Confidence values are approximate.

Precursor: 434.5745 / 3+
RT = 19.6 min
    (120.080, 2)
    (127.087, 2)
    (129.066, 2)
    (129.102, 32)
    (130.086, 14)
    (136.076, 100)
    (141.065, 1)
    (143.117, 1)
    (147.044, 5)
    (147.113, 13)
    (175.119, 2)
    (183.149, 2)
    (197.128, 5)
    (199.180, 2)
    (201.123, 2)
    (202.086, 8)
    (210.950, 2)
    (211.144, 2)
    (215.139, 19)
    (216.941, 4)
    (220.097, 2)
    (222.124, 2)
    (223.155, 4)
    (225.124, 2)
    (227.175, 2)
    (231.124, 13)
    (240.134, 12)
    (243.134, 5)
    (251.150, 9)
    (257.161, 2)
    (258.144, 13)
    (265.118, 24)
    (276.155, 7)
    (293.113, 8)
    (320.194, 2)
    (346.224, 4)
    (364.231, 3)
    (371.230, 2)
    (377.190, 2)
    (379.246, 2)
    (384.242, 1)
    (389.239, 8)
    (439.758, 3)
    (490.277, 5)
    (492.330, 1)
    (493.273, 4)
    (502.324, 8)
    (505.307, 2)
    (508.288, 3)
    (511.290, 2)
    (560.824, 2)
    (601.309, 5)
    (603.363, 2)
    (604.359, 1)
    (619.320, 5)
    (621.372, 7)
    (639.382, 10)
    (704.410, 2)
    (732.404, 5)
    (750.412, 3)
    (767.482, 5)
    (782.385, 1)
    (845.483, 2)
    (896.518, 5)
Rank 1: YEIEKHLLEK
How sure: 0.99
Mods: none
Molecular formula: C60H96N14O18
Calculated monoisotopic mass: 1300.7027 Da
From protein: NmrA family protein (AA0117_g1294, A0A177DZK1)
Position in protein: 152-161
Fragment assignments: 136.076 [imm Y] | 129.102 [y1-H2O] | 265.118 [a2] | 215.139 [internal-EI-CO] | 130.086 [y1-NH3] | 147.113 [y1] | 258.144 [y2-H2O] | 639.382 [y5] | 251.150 [internal-HL] | 293.113 [b2] | 502.324 [y4] | 389.239 [y3] | 276.155 [y2] | 621.372 [y5-H2O] | 896.518 [y7] | 767.482 [y6] | 243.134 [internal-EI] | 223.155 [internal-HL-CO] | 493.273 [internal-HLLE] | 364.231 [internal-HLL] | 508.288 [internal-IEKH] | 439.758 [y7-H2O++] | 199.180 [internal-LL-CO] | 505.307 [y8++] | 560.824 [y9-H2O++] | 320.194 [y5++] | 371.230 [y3-H2O] | 379.246 [internal-KHL] | 227.175 [internal-LL] | 225.124 [internal-EI-H2O] | 384.242 [y6++] | 782.385 [b6-H2O] | 492.330 [internal-KHLL]

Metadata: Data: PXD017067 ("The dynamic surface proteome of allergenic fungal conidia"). Sample conditions: organism: Alternaria alternata; material: resting conidia. Enzyme: trypsin. The measurements were made on Q Exactive.